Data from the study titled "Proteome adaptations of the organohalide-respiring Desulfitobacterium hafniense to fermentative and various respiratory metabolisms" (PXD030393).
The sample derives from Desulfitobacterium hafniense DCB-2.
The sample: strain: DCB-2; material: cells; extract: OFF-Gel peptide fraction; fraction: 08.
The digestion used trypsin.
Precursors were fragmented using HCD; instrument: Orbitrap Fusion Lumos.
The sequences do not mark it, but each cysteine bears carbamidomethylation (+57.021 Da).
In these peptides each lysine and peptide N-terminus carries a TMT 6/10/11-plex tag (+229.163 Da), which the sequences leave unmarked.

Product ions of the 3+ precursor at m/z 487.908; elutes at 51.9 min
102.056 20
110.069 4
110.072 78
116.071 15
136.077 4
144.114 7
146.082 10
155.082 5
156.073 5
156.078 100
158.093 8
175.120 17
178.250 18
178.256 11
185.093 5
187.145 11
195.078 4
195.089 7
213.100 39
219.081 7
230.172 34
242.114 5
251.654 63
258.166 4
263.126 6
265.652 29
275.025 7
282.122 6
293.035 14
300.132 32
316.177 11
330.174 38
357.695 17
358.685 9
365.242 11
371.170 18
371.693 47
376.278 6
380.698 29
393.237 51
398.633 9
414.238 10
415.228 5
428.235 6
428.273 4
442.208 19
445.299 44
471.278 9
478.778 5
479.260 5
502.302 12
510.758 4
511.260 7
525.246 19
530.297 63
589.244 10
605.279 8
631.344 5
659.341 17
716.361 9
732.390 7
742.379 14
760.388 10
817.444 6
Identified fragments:
y1 +H 156.078
y2 +G 213.100
y3 +S 300.132
y4 +A 371.170
y5 +A 442.208
y6 +M[+15.9949] 589.244
b1 +Y 393.237
b2 +H 530.297
b2^2+ 265.652
b3 +E 659.341
b3^2+ 330.174
b4 +T 760.388
b4^2+ 380.698
b6^2+ +IM[+15.9949] 510.758
y2-18 195.089
y3-18 282.122
y6-64 525.246
b4-18 742.379
b4-18^2+ 371.693
b5-18^2+ 428.235
a1 365.242
a2 502.302
a3 631.344
a4 732.390
internal-M[+15.9949]A 219.081
imm(E) 102.056
imm(H) 110.072
imm(Y) 136.077
tag ion 230.172
Top candidate: YHETIM[+15.9949]AASGH, firm, 99%
Formula: C60[13C]4H97N16[15N]O20S
Calculated mass: 1460.6921 Da
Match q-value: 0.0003
Protein's organism: Desulfitobacterium hafniense
Specificity: one end was not made by the enzyme
Order taken from the database: none